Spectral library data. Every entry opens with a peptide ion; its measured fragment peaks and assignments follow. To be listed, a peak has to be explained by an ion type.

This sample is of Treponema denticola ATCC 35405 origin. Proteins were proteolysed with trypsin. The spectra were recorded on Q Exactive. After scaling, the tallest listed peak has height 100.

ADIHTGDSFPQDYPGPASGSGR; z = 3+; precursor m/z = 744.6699
120.08(10.4) immonium F
127.09(4.6) internal PG-28
136.08(33.6) immonium Y
141.10(3.6) internal PA-28
155.08(10.8) internal PG
169.10(3.6) internal PA
175.12(5.9) y1
198.12(5.3) internal PQ-28
226.12(23.4) internal PQ
239.11(3.4) internal HT
244.09(6.5) internal QD
251.15(5.4) internal IH
252.13(3.9) internal PGP
316.16(17.0) y7^2
323.17(4.3) internal PGPA
341.15(58.1) internal PQD
376.19(7.5) y4
393.20(17.2) y9^2
409.22(5.9) a4
411.16(4.0) internal HTGD
437.21(12.5) b4
463.23(17.2) y5
534.26(11.3) y6
538.27(11.2) b5
631.32(19.8) y7
688.34(34.2) y8
710.31(10.1) b7
767.38(4.2) y9-18
768.37(7.5) y9-17
779.33(11.3) b8-18
785.39(100.0) y9
797.34(9.3) b8
898.40(6.0) y18^2
916.41(6.6) a9
926.40(19.0) b9-18
944.41(13.3) b9
948.45(11.5) y10
1063.48(7.3) y11
1284.55(4.6) b12
Confidence: 0.99

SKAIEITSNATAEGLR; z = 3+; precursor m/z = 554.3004
143.12(35.1) internal GL-28
145.10(19.0) internal AT-28
155.08(10.6) internal AT-18
157.13(18.3) internal AI-28
158.09(25.9) y1-17
159.08(23.5) internal EG-28
171.08(8.7) internal TS-18
171.11(16.7) internal GL
173.09(19.4) internal AT
175.12(50.9) y1
185.13(22.2) internal AI
187.07(18.4) internal EG
189.09(9.7) internal TS
197.13(8.3) internal IT-18
202.08(12.3) internal SN
215.14(22.0) internal IT
216.13(28.5) b2
243.13(12.2) internal IE
258.11(8.1) internal AEG
269.16(14.4) b3-18
287.17(14.9) b3
288.20(8.4) y2
314.17(16.3) internal AIE
328.20(11.3) y3-17
345.22(68.0) y3
400.26(12.2) b4
456.26(7.9) y4-18
457.24(7.8) y4-17
474.27(51.8) y4
511.29(8.3) b5-18
529.30(27.9) b5
545.30(100.0) y5
642.38(15.2) b6
646.35(82.5) y6
699.37(7.7) y7-18
717.39(32.3) y7
831.43(20.3) y8
900.45(9.0) y9-18
901.44(10.7) y9-17
918.46(18.4) y9
1001.50(7.1) y10-18
Confidence: 0.99

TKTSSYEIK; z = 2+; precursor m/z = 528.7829
129.10(100.0) y1-18
130.09(13.9) y1-17
136.08(9.6) immonium Y
147.11(19.1) y1
212.14(4.2) b2-18
213.12(2.7) b2-17
230.15(11.1) b2
242.19(1.7) y2-18
258.11(4.1) internal TSS-18
260.20(11.2) y2
276.12(1.5) internal TSS
320.13(3.0) internal SSY-18
338.14(1.5) internal SSY
371.23(4.6) y3-18
380.15(5.3) internal SYE
389.24(2.5) y3
439.18(2.1) internal TSSY
467.18(4.2) internal SSYE
552.30(1.9) y4
639.34(2.6) y5
726.37(5.5) y6
809.40(2.0) y7-18
827.42(15.8) y7
Confidence: 0.99

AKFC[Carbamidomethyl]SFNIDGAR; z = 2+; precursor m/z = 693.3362
120.08(28.2) immonium F
133.04(3.9) immonium C(cam)
158.09(6.9) y1-17
175.12(30.2) y1
183.11(8.2) b2-17
200.14(37.0) b2
248.07(3.9) internal C[Carbamidomethyl]S
262.12(3.4) internal FN
280.11(3.2) internal FC[Carbamidomethyl]-28
286.15(8.5) y3-17
303.18(100.0) y3
308.11(9.4) internal FC[Carbamidomethyl]
329.20(11.6) b3-18
330.18(2.8) b3-17
347.21(17.0) b3
349.15(3.5) internal SFN
377.13(5.0) internal FC[Carbamidomethyl]S-18
395.14(4.9) internal FC[Carbamidomethyl]S
401.18(4.2) y4-17
418.20(11.1) y4
509.18(4.0) internal C[Carbamidomethyl]SFN
531.29(6.8) y5
628.31(4.8) y6-17
645.33(13.4) y6
657.81(4.1) y11^2
792.40(19.9) y7
879.43(42.2) y8
1021.46(12.3) y9-18
1039.46(53.0) y9
1169.51(3.0) y10-17
1186.53(59.9) y10
Confidence: 0.99